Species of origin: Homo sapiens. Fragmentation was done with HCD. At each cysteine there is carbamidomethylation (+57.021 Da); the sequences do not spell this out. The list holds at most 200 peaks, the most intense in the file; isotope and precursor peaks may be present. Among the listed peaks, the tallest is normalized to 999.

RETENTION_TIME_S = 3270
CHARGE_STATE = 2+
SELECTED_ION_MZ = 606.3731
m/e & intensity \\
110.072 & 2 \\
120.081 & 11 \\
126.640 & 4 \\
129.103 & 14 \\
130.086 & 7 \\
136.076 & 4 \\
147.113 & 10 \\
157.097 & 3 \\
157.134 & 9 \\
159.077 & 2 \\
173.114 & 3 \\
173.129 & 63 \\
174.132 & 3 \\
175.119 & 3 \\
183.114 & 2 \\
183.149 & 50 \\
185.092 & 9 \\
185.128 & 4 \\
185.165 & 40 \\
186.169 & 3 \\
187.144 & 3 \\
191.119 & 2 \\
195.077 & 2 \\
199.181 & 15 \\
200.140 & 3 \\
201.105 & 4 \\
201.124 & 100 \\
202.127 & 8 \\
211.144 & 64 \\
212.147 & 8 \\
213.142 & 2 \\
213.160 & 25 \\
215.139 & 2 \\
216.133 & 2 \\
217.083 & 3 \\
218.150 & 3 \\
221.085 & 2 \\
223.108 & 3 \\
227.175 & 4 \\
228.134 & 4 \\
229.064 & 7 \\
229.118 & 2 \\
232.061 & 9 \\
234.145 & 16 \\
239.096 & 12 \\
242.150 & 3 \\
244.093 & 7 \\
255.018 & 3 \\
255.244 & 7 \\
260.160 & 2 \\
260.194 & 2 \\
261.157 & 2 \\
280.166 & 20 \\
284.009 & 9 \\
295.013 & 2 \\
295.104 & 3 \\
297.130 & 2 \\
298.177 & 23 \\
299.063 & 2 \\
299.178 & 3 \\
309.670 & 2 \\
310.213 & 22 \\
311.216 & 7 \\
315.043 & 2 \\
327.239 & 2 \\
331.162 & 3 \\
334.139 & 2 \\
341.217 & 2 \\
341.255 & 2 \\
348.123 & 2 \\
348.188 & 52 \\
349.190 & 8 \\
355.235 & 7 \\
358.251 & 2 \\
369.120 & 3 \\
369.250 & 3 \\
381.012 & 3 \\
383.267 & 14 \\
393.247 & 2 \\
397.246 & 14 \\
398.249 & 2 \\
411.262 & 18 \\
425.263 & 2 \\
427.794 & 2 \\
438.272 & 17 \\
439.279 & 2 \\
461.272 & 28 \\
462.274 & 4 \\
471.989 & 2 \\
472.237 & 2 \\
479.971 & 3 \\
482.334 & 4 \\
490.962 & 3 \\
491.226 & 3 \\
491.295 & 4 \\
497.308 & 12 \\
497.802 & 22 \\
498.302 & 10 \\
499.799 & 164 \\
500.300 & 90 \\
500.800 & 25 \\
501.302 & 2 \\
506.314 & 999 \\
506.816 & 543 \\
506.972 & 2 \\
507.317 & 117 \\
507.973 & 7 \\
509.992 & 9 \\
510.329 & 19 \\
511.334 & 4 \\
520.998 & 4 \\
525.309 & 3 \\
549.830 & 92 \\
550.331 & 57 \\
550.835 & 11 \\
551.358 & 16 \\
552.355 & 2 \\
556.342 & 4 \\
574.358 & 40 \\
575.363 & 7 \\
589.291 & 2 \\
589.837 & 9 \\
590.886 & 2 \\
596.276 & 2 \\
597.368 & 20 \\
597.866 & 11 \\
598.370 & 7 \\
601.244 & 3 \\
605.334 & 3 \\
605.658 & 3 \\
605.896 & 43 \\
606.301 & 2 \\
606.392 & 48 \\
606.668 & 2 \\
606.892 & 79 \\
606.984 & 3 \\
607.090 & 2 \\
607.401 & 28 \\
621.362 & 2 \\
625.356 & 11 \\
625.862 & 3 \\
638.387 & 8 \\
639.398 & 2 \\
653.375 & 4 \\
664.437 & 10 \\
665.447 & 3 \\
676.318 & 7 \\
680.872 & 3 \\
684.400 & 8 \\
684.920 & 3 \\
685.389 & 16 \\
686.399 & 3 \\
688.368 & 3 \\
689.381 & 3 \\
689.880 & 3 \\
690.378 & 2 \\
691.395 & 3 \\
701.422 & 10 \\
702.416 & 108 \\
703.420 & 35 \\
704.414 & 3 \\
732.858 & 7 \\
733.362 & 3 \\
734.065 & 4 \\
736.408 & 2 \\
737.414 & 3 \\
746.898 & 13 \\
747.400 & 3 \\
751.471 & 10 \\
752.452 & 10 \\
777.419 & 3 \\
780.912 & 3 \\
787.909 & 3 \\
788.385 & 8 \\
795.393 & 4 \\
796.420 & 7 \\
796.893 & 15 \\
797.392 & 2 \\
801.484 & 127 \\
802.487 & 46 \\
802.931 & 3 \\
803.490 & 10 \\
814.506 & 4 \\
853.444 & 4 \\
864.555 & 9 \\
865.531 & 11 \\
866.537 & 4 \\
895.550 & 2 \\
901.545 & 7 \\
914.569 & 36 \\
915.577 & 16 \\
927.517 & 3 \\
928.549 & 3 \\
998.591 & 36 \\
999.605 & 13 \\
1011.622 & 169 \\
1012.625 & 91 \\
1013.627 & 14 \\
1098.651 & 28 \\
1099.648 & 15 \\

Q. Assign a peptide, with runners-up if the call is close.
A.
1. ISPLVQLLNSK: 0.99

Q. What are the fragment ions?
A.
mz,ion
147.113,y1
234.145,y2
348.188,y3
461.272,y4
574.358,y5
702.416,y6
801.484,y7
914.569,y8
1011.622,y9
506.314,y9++
1098.651,y10
549.830,y10++
201.124,b2
298.177,b3
411.262,b4
510.329,b5
638.387,b6
751.471,b7
864.555,b8
129.103,y1-H2O
130.086,y1-NH3
216.133,y2-H2O
331.162,y3-NH3
556.342,y5-H2O
684.400,y6-H2O
685.389,y6-NH3
497.308,y9-H2O++
497.802,y9-NH3++
183.114,b2-H2O
280.166,b3-H2O
393.247,b4-H2O
621.362,b6-NH3
173.129,a2
383.267,a4
482.334,a5
597.368,p-H2O++
157.097,int(SP-CO)
183.149,int(PL-CO)
185.092,int(SP)
185.165,int(LV-CO)
199.181,int(LL-CO)
200.140,int(VQ-CO)
211.144,int(PL)
213.160,int(LV)
227.175,int(LL)
228.134,int(VQ)
242.150,int(QL)
310.213,int(PLV)
341.217,int(LVQ)
355.235,int(QLL)
397.246,int(SPLV)
438.272,int(PLVQ)
551.358,int(PLVQL)
664.437,int(PLVQLL)
174.132,a2 isotope
186.169,int(LV-CO) isotope
202.127,b2 isotope
212.147,int(PL) isotope
299.178,b3 isotope
311.216,int(PLV) isotope
349.190,y3 isotope
398.249,int(SPLV) isotope
439.279,int(PLVQ) isotope
462.274,y4 isotope
498.302,y9-NH3++ isotope
506.816,y9++ isotope
507.317,y9++ 2nd isotope
511.334,b5 isotope
550.331,y10++ isotope
550.835,y10++ 2nd isotope
575.363,y5 isotope
597.866,p-H2O++ isotope
598.370,p-H2O++ 2nd isotope
686.399,y6-NH3 isotope
703.420,y6 isotope
802.487,y7 isotope
803.490,y7 2nd isotope
915.577,y8 isotope
1012.625,y9 isotope
1013.627,y9 2nd isotope
1099.648,y10 isotope

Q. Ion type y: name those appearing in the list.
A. y1, y2, y3, y4, y5, y6, y7, y8, y9 and y10.